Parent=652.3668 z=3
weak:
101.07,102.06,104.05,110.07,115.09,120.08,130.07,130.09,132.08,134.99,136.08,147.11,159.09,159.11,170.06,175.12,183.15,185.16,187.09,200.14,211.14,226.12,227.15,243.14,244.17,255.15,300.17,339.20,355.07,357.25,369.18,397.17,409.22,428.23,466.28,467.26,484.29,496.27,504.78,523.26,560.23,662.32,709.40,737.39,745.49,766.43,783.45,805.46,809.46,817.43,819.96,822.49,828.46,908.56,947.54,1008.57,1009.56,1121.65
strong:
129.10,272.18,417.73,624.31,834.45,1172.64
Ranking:
1) WIQNKLPQLPITNFSR | 99%
Modified residues: none
Formula: C91H143N25O23
Backbone bonds with an ion: 10 of 15
Protein: Filamin-A (FLNA, P21333)
Location: 175-190
Taxon: Homo sapiens
Order taken from the database: W1-I2, N4-L6, P7-Q8, F14-S15
Peak labels: 101.07 immonium Q; 120.08 immonium F; 159.09 immonium W; 175.12 y1+; 183.15 int. LP-CO; 211.14 int. LP; 226.12 int. PQ; 243.14 int. NK; 272.18 a2+; 300.17 b2+; 339.20 int. LPQ; 409.22 y3+; 417.73 y7++; 428.23 b3+; 484.29 int. IQNK; 496.27 b8-NH3++; 504.78 b8++; 523.26 y4+; 624.31 y5+; 737.39 y6+; 783.45 b6+; 817.43 y7-NH3+; 819.96 y14-NH3++; 828.46 y14++; 834.45 y7+; 947.54 y8+; 1008.57 b8+; 1121.65 b9+; 1172.64 y10+

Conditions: The sample is from Homo sapiens. Conditions of this sample: run type: fraction series; material: ureter tissue; clinical group: healthy; extract: whole tissue protein extract, OFFGel isoelectric focusing prefractionation, tryptic digest; method: Q Exactive, 120 min reversed-phase gradient, DDA; fraction: OFFGel fraction 6. Fragmentation mode: HCD.